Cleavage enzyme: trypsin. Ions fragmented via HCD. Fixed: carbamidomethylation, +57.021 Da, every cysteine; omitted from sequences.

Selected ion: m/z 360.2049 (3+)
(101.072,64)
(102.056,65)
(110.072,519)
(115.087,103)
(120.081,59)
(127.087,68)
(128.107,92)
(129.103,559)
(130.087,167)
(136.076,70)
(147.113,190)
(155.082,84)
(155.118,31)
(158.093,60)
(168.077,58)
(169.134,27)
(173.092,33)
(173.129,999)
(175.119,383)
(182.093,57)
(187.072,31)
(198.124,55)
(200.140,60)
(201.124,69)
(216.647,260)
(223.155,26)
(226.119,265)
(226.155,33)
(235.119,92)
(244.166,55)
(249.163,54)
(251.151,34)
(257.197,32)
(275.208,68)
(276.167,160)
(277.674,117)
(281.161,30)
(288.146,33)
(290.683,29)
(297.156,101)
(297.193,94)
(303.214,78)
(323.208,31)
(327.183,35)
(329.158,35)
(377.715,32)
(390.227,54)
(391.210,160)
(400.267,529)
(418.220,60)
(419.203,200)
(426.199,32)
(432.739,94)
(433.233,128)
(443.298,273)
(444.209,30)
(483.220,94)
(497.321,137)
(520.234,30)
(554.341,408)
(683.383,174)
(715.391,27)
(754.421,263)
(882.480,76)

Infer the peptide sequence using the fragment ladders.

The precursor sits at m/z 360.2049 with charge 3+, so the neutral mass is 1077.593 Da.

With water plus a proton (19.018) as the starting point, the y ladder from the C-terminus reads:
y1 175.119: +156.101 = R
y2 303.214: +128.095 = K
y3 400.267: +97.053 = P
y4 497.321: +97.054 = P
y5 554.341: +57.020 = G
y6 683.383: +129.042 = E
y7 754.421: +71.038 = A
y8 882.480: +128.059 = Q
From the last y ion up to MH+: 196.12 = a gap that fits P + V (order open)

Together the steps give (196.12 Da)QAEGPPKR, with each open stretch written as its mass.

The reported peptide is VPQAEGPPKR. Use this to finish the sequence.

- VP: calculated 196.121, observed 196.12
Its calculated mass is 1077.593 Da, and the precursor gives 1077.593.

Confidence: 0.99
Identified fragments:
mz,ion
400.27,y(3)+
554.34,y(5)+
175.12,y(1)+
754.42,y(7)+
683.38,y(6)+
497.32,y(4)+
433.23,y(8)-NH3++
277.67,y(5)++
297.16,internal PQA
432.74,y(8)-H2O++
483.22,internal PQAEG
297.19,a(3)+
303.21,y(2)+
882.48,y(8)+
102.06,immonium E
101.07,immonium Q
158.09,y(1)-NH3+
249.16,y(4)++
327.18,y(9)+++
377.72,y(7)++
426.20,internal PQAE
323.21,internal PPK
169.13,a(2)+